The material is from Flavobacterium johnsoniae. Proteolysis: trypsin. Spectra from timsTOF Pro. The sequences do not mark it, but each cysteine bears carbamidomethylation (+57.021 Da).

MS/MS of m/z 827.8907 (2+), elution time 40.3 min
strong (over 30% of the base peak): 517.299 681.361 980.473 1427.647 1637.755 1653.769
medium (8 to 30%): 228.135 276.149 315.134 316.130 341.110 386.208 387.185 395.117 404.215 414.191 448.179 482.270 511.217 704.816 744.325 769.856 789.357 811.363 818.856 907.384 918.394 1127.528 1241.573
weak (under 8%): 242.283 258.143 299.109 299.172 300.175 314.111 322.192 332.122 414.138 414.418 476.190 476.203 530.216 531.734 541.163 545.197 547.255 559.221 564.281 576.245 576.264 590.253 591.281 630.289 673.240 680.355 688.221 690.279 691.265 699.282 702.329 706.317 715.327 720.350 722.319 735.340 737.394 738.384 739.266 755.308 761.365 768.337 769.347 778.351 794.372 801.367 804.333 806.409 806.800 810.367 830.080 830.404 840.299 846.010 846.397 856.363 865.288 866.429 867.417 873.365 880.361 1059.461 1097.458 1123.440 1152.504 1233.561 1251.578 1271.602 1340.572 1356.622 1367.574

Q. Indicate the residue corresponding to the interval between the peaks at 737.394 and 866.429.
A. Delta = 129.035; match: glutamate (E) (residue mass 129.043).

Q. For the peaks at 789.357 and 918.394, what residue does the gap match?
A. Observed 129.037, residue mass 129.043, matched to glutamate (E).

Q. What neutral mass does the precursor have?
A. Multiplying (m/z − 1.00728) by 2 gives a neutral mass of 1653.767 Da.

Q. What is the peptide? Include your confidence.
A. VQADNFNEGYIQEK (99%)

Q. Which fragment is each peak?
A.
| m/z | ion |
|---|---|
| 228.135 | b2 |
| 258.143 | y2-H2O |
| 299.172 | b3 |
| 386.208 | y3-H2O |
| 387.185 | y3-NH3 |
| 404.215 | y3 |
| 414.191 | b4 |
| 511.217 | b5-NH3 |
| 517.299 | y4 |
| 564.281 | y9(2+) |
| 680.355 | y5 |
| 720.350 | y6-NH3 |
| 737.394 | y6 |
| 769.347 | y13-H2O(2+) |
| 769.856 | y13-NH3(2+) |
| 778.351 | y13(2+) |
| 789.357 | b7 |
| 866.429 | y7 |
| 918.394 | b8 |
| 980.473 | y8 |
| 1127.528 | y9 |
| 1233.561 | b11-H2O |
| 1241.573 | y10 |
| 1251.578 | b11 |
| 1356.622 | y11 |
| 1427.647 | y12 |

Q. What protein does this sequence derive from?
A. SH3 domain-containing protein (SAMN05444388_102241, A0A1M5ITB2), residues 63 to 76.

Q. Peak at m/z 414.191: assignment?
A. mz=414.191; ion=b4; description=the first 4 residues (VQAD), charge 1+